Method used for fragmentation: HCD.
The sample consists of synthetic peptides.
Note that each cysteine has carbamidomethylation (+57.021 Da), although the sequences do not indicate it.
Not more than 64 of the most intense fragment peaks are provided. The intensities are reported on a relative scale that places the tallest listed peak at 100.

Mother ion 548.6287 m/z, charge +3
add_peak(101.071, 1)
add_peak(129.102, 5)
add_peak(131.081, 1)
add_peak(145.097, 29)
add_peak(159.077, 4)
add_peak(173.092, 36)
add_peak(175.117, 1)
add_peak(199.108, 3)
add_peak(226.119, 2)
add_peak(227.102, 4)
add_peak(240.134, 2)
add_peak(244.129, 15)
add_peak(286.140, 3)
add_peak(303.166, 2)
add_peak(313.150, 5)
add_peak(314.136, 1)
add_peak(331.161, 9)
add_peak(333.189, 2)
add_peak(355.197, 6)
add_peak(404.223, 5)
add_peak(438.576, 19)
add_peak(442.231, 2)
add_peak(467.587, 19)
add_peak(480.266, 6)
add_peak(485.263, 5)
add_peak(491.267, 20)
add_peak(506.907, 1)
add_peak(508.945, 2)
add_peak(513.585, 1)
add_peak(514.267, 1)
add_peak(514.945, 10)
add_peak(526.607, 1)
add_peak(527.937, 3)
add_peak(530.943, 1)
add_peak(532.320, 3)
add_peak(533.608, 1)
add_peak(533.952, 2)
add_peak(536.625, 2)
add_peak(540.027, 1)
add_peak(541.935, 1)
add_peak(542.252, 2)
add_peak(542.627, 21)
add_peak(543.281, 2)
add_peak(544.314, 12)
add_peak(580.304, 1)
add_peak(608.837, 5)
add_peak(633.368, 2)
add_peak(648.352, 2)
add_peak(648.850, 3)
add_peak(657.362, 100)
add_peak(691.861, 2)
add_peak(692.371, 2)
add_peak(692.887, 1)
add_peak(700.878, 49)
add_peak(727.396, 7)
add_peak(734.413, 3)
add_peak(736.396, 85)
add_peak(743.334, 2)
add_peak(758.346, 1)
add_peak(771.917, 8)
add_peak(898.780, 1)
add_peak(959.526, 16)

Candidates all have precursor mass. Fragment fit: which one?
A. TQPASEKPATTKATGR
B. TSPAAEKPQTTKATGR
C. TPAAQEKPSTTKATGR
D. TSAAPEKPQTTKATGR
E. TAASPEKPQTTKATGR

E. b and y ions matched: 7 for A, 12 for B, 8 for C, 14 for D and 17 for E.

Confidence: 0.99
Ion assignments: 101.071 is imm. Q | 131.081 is internal-AS-CO | 145.097 is a2+ | 159.077 is internal-AS | 173.092 is b2+ | 175.117 is y1+ | 199.108 is internal-PE-CO | 226.119 is b3-H2O+ | 227.102 is internal-PE | 244.129 is b3+ | 303.166 is a4+ | 313.150 is b4-H2O+ | 314.136 is internal-SPE | 331.161 is b4+ | 333.189 is y3+ | 355.197 is internal-PEK | 404.223 is y4+ | 442.231 is internal-SPEK | 467.587 is y13+++ | 480.266 is y9++ | 491.267 is y14+++ | 514.945 is y15+++ | 532.320 is y5+ | 542.627 is precursor-H2O+++ | 544.314 is y10++ | 580.304 is internal-PEKPQ | 608.837 is y11++ | 633.368 is y6+ | 648.352 is y12-H2O++ | 648.850 is y12-NH3++ | 657.362 is y12++ | 700.878 is y13++ | 727.396 is y14-H2O++ | 734.413 is y7+ | 736.396 is y14++ | 771.917 is y15++ | 959.526 is y9+